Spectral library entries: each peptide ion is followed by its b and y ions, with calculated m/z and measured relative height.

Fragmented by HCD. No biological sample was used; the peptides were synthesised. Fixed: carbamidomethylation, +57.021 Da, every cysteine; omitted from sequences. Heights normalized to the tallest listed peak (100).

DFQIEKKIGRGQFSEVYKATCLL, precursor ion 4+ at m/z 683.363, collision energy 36
132.102 100 y1
245.186 26 y2
263.103 28 b2
391.161 47 b3
405.217 2 y3
501.785 2 b8^2
504.245 13 b4
545.626 2 b14^3
588.641 9 b15^3
621.664 4 b16^3
633.288 6 b5
700.886 9 b12^2
705.396 9 y6
718.716 4 b18^3
742.395 13 b19^3
774.420 11 b13^2
776.078 11 b20^3
780.763 4 y20^3
817.936 9 b14^2
829.421 13 b21^3
868.460 19 y7
882.457 57 b15^2
889.478 4 b7
931.992 51 b16^2
967.528 9 y8
1013.523 43 b17^2
1077.571 9 b18^2
1113.089 6 b19^2

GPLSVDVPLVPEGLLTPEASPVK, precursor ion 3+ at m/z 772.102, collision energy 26
147.113 9 y1
155.081 11 b2
268.166 10 b3
343.234 4 y3
355.198 9 b4
364.203 34 y7^2
414.727 12 y8^2
430.266 5 y4
454.266 5 b5
501.303 7 y5
569.293 10 b6
630.346 4 y6
668.361 33 b7
669.369 100 y13^2
718.903 5 y14^2
727.398 77 y7
765.414 5 b8
823.972 14 y16^2
828.446 56 y8
878.498 47 b9
941.530 34 y9
977.567 97 b10
1054.614 5 y10
1111.636 14 y11
1203.662 4 b12
1240.678 6 y12
1260.683 24 b13
1337.731 47 y13
1373.767 14 b14

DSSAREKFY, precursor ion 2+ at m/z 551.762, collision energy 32
182.081 36 y1
203.066 14 b2
329.150 38 y2
387.691 4 b7^2
450.732 11 y7^2
457.245 4 y3
461.225 79 b8^2
494.248 29 y8^2
517.237 9 b5
646.279 15 b6
742.388 9 y5
774.374 100 b7
813.425 14 y6
900.457 32 y7
921.442 16 b8
987.489 3 y8

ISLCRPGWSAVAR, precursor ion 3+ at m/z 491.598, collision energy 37
175.119 36 y1
201.123 15 b2
246.156 3 y2
314.207 2 b3
345.224 2 y3
416.262 5 y4
422.227 5 y8^2
485.750 2 b8^2
500.278 6 y9^2
503.294 9 y5
580.293 17 y10^2
630.339 2 b5
636.835 31 y11^2
680.351 100 y12^2
689.373 4 y6
746.394 4 y7
843.447 38 y8

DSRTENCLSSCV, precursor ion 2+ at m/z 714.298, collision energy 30
118.086 6 y1
203.066 2 b2
278.117 100 y2
352.154 3 b6^2
359.167 10 b3
365.149 27 y3
432.169 20 b7^2
452.181 14 y4
460.215 3 b4
488.711 14 b8^2
532.227 24 b9^2
565.265 3 y5
575.743 3 b10^2
589.258 14 b5
703.301 21 b6
725.296 3 y6
863.331 38 b7
976.415 62 b8
1063.447 45 b9
1150.479 38 b10
1310.510 5 b11

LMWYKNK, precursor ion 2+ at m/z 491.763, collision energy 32
147.113 5 y1
245.132 20 b2
261.156 30 y2
361.688 4 b5^2
369.700 21 y5^2
389.251 33 y3
431.211 4 b3
435.221 25 y6^2
552.314 51 y4
594.274 2 b4
722.369 4 b5
738.393 100 y5
836.412 1 b6
869.434 28 y6

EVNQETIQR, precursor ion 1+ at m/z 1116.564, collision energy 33
175.119 100 y1
229.118 9 b2
303.178 23 y2
343.161 13 b3
416.262 19 y3
471.220 24 b4
517.309 88 y4
600.262 31 b5
646.352 9 y5
701.310 27 b6
774.410 16 y6
814.394 9 b7
888.453 7 y7
987.522 51 y8

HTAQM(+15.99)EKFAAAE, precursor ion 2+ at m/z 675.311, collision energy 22
148.060 6 y1
219.098 8 y2
239.114 30 b2
290.135 6 y3
310.151 4 b3
361.172 6 y4
438.210 6 b4
495.229 5 b8^2
508.240 5 y5
530.748 25 b9^2
566.266 62 b10^2
585.245 5 b5
601.785 100 b11^2
606.782 7 y11^2
636.335 3 y6
714.288 9 b6
765.378 3 y7
842.383 6 b7
912.413 2 y8
989.451 3 b8
1060.488 5 b9
1111.509 17 y10
1131.525 2 b10
1212.557 5 y11

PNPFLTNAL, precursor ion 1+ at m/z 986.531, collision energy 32
203.139 3 y2
212.103 100 b2
309.156 29 b3
317.182 5 y3
418.230 8 y4
456.224 66 b4
531.314 4 y5
569.308 33 b5
670.356 20 b6
775.435 49 y7
784.399 12 b7
855.436 18 b8
889.478 2 y8

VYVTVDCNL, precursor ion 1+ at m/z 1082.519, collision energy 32
246.145 12 y2
263.139 100 b2
362.207 27 b3
406.175 14 y3
463.255 39 b4
521.202 6 y4
562.324 6 b5
677.350 7 b6